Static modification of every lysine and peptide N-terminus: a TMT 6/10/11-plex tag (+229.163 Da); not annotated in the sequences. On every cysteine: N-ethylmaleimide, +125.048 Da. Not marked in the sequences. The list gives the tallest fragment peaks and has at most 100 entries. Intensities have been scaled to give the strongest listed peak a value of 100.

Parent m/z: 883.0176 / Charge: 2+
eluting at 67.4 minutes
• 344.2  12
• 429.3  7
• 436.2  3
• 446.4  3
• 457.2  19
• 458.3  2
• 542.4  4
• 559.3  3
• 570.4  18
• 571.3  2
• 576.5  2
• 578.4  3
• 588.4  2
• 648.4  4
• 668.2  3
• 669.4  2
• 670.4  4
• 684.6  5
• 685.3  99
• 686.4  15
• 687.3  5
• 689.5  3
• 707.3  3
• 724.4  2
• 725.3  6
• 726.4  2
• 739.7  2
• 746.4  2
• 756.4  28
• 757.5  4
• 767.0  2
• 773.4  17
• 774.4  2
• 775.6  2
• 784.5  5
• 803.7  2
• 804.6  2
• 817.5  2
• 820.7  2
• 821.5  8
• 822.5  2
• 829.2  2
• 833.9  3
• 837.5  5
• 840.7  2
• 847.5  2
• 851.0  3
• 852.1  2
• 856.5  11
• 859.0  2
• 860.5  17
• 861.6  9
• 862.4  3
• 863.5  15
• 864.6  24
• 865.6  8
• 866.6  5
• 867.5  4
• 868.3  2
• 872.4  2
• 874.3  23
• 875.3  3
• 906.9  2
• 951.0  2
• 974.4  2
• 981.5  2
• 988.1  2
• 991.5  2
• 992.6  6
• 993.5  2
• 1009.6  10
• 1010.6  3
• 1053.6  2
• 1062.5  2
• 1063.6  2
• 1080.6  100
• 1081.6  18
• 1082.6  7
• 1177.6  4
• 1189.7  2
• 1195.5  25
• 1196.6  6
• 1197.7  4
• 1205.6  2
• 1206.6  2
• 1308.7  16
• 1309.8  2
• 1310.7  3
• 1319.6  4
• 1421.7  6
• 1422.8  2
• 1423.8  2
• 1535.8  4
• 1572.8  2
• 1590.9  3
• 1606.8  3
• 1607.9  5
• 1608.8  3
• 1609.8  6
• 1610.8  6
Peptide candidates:
#1 NLLDAQPPQLGTLR [confident, 99%]
Molecular formula: C75[13C]4H134N21[15N]O23; Monoisotopic mass: 1764.0097 Da; Matched intensity: 65%; Protein's organism: Mus musculus; Order not shown by the fragments: Q6-P7, G11-L13
Peak annotations: 344.2 b1, 446.4 y4, 457.2 b2, 458.3 b2+i, 559.3 y5, 570.4 b3, 571.3 b3+i, 668.2 b4-NH3, 685.3 b4, 686.4 b4+i, 687.3 y6, 756.4 b5, 757.5 b5+i, 784.5 y7, 856.5 a6, 863.5 y8-H2O, 874.3 precursor-H2O(2+), 981.5 b7, 992.6 y9-NH3, 993.5 y9-NH3+i, 1009.6 y9, 1010.6 y9+i, 1062.5 y10-H2O, 1080.6 y10, 1081.6 y10+i, 1177.6 y11-H2O, 1195.5 y11, 1196.6 y11+i, 1206.6 b9, 1308.7 y12, 1309.8 y12+i, 1319.6 b10, 1421.7 y13, 1422.8 y13+i, 1590.9 b13

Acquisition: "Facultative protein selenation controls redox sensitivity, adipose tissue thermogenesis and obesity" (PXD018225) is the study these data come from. Source organism: Mus musculus. For digestion, trypsin was used. Acquisition: CID on LTQ Orbitrap Velos. Fragment m/z values are accurate only to about 0.5.